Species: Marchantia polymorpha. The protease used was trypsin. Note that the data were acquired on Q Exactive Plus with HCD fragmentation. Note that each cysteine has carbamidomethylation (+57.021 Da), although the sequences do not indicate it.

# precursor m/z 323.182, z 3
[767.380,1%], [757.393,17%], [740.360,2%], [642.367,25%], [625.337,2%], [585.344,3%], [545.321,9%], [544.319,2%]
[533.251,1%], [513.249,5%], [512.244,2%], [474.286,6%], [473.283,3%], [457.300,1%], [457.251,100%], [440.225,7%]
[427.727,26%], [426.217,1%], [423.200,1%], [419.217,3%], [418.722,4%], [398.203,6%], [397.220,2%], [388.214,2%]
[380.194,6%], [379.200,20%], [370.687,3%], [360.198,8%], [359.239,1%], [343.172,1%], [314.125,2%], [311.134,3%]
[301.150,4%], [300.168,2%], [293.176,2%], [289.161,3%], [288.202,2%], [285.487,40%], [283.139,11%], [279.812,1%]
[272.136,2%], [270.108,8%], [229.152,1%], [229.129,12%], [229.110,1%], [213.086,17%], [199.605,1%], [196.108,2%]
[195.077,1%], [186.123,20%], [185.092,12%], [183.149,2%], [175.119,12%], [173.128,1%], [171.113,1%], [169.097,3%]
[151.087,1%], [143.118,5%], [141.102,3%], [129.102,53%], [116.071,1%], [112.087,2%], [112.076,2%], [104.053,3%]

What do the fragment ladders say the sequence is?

Charge 3+ and m/z 323.182 put the neutral mass of the precursor at 966.524 Da.

The y ions, taken from the C-terminus, build up from water plus a proton (19.018):
y1 175.119: +156.101 = R
y2 289.161: +114.042 = N
y3 360.198: +71.037 = A
y4 457.251: +97.053 = P
y5 585.344: +128.093 = K
y6 642.367: +57.023 = G
y7 757.393: +115.026 = D
Mass difference, last y ion to MH+: 210.14 = a gap, perhaps L/I + P

What the steps support is <210.14>DGKPANR; they leave the rest open.

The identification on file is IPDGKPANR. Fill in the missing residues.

Gap 210.14 -> IP (210.137)
Total: 966.525 Da calculated, 966.524 Da from the precursor.

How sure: 0.99
Ions assigned: y1 at 175.119, y2 at 289.161, y3 at 360.198, y4 at 457.251, y4^2+ at 229.129, y5 at 585.344, y5^2+ at 293.176, y6 at 642.367, y7 at 757.393, y7^2+ at 379.200, y8^2+ at 427.727, y8^3+ at 285.487, y2-NH3 at 272.136, y3-NH3 at 343.172, y4-NH3 at 440.225, y6-NH3 at 625.337, y7-NH3 at 740.360, y7-NH3^2+ at 370.687, y8-H2O^2+ at 418.722, y8-NH3^2+ at 419.217, a2 at 183.149, internal PA-CO at 141.102, internal PA at 169.097, internal PD-CO at 185.092, internal GK at 186.123, internal PD at 213.086, internal PDG at 270.108, internal PAN at 283.139, internal DGK at 301.150, internal PDGK at 398.203, imm(R-NH3) at 112.087